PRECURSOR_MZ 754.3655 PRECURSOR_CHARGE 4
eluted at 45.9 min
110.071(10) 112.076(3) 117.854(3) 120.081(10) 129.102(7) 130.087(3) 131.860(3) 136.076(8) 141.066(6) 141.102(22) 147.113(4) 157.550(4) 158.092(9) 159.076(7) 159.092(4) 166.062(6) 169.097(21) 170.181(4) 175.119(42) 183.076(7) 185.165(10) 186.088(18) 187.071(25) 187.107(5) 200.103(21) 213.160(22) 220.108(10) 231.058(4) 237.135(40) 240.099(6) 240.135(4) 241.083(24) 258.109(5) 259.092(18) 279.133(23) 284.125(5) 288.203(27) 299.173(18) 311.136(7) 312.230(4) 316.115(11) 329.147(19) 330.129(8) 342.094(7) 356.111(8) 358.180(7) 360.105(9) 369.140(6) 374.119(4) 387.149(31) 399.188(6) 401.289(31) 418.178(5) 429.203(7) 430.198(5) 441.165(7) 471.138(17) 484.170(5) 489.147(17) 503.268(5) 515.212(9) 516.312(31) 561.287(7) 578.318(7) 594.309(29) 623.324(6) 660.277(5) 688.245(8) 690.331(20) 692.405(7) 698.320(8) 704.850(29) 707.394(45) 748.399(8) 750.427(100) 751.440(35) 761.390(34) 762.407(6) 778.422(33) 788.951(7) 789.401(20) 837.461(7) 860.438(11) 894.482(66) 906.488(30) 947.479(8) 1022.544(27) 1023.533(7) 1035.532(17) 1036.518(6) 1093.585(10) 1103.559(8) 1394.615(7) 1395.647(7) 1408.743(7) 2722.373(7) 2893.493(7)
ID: VHPM(ox)ILAQEEDDVLGEEAQGSPHDIIR, 99%
Theoretical neutral mass: 3013.4451 Da | Mass error: -4.0 ppm | Protein: Methyltransferase-like protein 22 (METTL22, Q9BUU2) | Location: 144-170 | Taxon: Homo sapiens | Order taken from the database: V1-H2, P3-I5, E10-D12, G15-E17, P22-H23
Ions assigned: H immonium at 110.071 | y1-NH3 at 158.092 | GE-CO internal at 159.076 | y1 at 175.119 | VL-CO internal at 185.165 | QG internal at 186.088 | GE internal at 187.071 | AQ internal at 200.103 | VL internal at 213.160 | b2 at 237.135 | QE-H2O internal at 240.099 | EE-H2O internal at 241.083 | QE internal at 258.109 | EE internal at 259.092 | y2 at 288.203 | AQE-H2O internal at 311.136 | GEE internal at 316.115 | AQE internal at 329.147 | DDV internal at 330.129 | EDD-H2O internal at 342.094 | EED-H2O internal at 356.111 | PM(ox)I internal at 358.180 | EDD internal at 360.105 | QEE-H2O internal at 369.140 | EED internal at 374.119 | QEE internal at 387.149 | y3 at 401.289 | EEDD internal at 489.147 | y4 at 516.312 | b5 at 594.309 | y13²⁺ at 704.850 | b6 at 707.394 | y6 at 750.427 | y14²⁺ at 761.390 | b7 at 778.422 | y7 at 837.461 | y8 at 894.482 | b8 at 906.488 | y9 at 1022.544 | b9 at 1035.532 | y10 at 1093.585 | b12 at 1394.615

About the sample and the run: The biological material was derived from Homo sapiens. Proteins were cut into peptides with trypsin. Fragmentation | HCD.